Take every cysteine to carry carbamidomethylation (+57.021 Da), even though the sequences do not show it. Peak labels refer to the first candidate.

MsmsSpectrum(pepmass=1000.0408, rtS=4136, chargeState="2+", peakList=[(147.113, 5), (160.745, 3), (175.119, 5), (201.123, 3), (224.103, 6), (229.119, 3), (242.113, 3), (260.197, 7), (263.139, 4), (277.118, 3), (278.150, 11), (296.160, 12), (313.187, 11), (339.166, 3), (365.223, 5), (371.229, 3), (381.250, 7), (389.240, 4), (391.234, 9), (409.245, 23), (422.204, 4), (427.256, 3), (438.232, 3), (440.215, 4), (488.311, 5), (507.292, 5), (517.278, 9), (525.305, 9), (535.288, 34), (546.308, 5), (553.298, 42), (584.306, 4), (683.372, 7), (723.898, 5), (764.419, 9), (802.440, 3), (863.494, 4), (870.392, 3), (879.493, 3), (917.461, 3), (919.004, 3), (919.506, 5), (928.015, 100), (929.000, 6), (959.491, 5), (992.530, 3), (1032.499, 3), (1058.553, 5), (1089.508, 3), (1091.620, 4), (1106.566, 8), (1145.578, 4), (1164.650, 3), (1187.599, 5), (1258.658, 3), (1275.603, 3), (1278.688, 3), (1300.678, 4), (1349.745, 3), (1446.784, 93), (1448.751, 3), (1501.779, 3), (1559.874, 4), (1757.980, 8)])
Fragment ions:
- y1, 147.113
- y2, 260.197
- y3, 389.240
- y4, 488.311
- y6, 764.419
- y7, 863.494
- y10, 1164.650
- y11, 1278.688
- y12, 1349.745
- y13, 1446.784
- y13²⁺, 723.898
- y14, 1559.874
- y16, 1757.980
- y16²⁺, 879.493
- y17²⁺, 928.015
- b3, 242.113
- b4, 339.166
- b5, 440.215
- b6, 553.298
- y3-H2O, 371.229
- y17-H2O²⁺, 919.004
- y17-NH3²⁺, 919.506
- b3-H2O, 224.103
- b5-H2O, 422.204
- b6-H2O, 535.288
- a6, 525.305
- EV-CO internal, 201.123
- EV internal, 229.119
- FE internal, 277.118
- PPT-H2O internal, 278.150
- PPT internal, 296.160
- PPTI internal, 409.245
- PANSTL internal, 584.306
Ranking: {"GSPPTIPANSTLVFEVELK": "99%"}
PTMs: none | Error: -0.2 ppm | Cleavages seen: 14 of 18 | Protein: FK506-binding protein (PSYICH_LOCUS13766, A0A9P0DB17) | Residues: 369-387 | Taxon: Psylliodes chrysocephalus

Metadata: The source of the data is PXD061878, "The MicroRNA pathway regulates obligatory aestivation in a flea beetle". The biological material was derived from Psylliodes chrysocephalus. Digestion enzyme: trypsin. Fragment spectra were generated by HCD and measured on Q Exactive.